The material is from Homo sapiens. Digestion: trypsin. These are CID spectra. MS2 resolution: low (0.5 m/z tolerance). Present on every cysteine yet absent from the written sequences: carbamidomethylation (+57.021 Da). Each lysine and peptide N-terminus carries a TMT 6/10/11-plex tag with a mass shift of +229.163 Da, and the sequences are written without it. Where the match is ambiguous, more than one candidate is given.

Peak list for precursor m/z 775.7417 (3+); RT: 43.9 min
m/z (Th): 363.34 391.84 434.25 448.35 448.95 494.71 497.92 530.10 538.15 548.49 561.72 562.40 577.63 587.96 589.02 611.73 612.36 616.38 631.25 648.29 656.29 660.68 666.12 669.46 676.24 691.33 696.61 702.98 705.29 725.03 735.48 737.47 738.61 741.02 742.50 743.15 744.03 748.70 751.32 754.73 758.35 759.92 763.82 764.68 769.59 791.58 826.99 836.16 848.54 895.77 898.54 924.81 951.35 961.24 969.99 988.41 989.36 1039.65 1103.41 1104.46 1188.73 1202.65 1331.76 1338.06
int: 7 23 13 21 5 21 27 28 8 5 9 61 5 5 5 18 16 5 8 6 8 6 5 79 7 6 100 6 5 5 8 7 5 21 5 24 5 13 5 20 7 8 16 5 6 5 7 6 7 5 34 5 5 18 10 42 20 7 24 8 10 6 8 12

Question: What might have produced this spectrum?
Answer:
* GTISHGIVEVDPM[+15.9949]LTPEER [0.99]

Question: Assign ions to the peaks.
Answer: 363.34 = b5^2, 391.84 = b6^2, 448.35 = b7^2, 494.71 = y8^2, 497.92 = b8^2, 530.10 = y4, 562.40 = b9^2, 611.73 = b10^2, 631.25 = y5, 669.46 = b11^2, 763.82 = y13-NH3^2 or y13-H2O^2, 898.54 = b15^2, 988.41 = y8, 989.36 = y8 isotope, 1103.41 = y9, 1104.46 = y9 isotope, 1202.65 = y10

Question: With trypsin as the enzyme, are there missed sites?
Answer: No.

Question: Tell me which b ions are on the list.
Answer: b5, b6, b7, b8, b9, b10, b11 and b15.